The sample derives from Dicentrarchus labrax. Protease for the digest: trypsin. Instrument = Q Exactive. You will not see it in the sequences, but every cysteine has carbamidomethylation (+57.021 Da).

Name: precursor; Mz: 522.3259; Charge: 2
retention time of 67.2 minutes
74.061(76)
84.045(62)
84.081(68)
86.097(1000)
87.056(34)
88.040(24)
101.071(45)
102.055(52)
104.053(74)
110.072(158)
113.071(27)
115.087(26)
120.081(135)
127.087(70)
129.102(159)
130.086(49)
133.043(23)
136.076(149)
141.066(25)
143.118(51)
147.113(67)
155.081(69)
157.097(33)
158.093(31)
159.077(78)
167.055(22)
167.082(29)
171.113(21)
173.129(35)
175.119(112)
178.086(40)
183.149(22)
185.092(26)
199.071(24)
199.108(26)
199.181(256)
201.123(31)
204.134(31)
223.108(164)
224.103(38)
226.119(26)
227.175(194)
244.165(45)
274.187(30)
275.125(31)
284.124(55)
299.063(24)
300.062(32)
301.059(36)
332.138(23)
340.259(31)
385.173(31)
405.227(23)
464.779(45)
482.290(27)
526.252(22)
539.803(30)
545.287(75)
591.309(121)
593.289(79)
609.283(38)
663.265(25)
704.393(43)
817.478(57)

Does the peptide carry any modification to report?
No, nothing to report.

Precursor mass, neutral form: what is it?
The m/z less the proton mass (1.00728), all multiplied by 2, is 1042.637 Da.

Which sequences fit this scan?
IILIGSSGVGK
Assignment confidence: 99%
Lower-ranked matches: n/a

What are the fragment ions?
84.081 (Imm-K-NH3), 86.097 (Imm-L/I), 129.102 (y1-H2O), 130.086 (y1-NH3), 143.118 (int. IG-CO), 147.113 (y1), 157.097 (int. GV), 171.113 (int. IG), 199.181 (a2), 204.134 (y2), 227.175 (b2), 340.259 (b3), 591.309 (y7), 704.393 (y8), 817.478 (y9)

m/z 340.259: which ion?
Ion b3 is the peak at m/z 340.259: the first 3 residues (IIL), charge 1+.

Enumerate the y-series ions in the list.
y1, y2, y7, y8 and y9.

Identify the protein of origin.
Ras-related protein Rab-7b (RAB7A, E6ZFQ8), residues 12 to 22.